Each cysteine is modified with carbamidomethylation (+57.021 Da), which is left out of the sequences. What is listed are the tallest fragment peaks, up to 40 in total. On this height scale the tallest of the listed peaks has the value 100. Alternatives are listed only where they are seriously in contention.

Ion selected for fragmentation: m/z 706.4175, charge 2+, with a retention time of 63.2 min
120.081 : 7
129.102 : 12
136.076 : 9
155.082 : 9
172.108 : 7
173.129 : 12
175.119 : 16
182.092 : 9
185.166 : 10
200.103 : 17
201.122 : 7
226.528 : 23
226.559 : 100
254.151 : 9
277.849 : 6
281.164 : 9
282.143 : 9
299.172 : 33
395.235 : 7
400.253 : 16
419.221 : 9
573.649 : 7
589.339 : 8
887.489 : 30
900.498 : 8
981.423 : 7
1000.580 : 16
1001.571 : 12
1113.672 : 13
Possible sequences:
* QAVLLANLAVQGSK 90%
Monoisotopic mass: 1410.8195 Da; Precursor mass error: +0.7 ppm; Share of listed intensity explained: 41%; Bonds covered: 6 of 13; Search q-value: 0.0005; Measured neutral mass: 1410.820 Da
Labelled peaks:
299.172: b_3
887.489: y_9
200.103: b_2
1000.580: y_10
1113.672: y_11
129.102: y_1-18
182.092: b_2-18
419.221: y_4
281.164: b_3-18
282.143: b_3-17
589.339: y_6
172.108: a_2
395.235: b_4-17

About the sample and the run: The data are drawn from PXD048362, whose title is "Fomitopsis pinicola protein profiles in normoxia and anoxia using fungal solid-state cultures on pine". Sample: Fomitopsis pinicola. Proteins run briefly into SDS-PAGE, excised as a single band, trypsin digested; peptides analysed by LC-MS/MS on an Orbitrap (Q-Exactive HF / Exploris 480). Protease: trypsin. Acquisition was done on Orbitrap Exploris 480.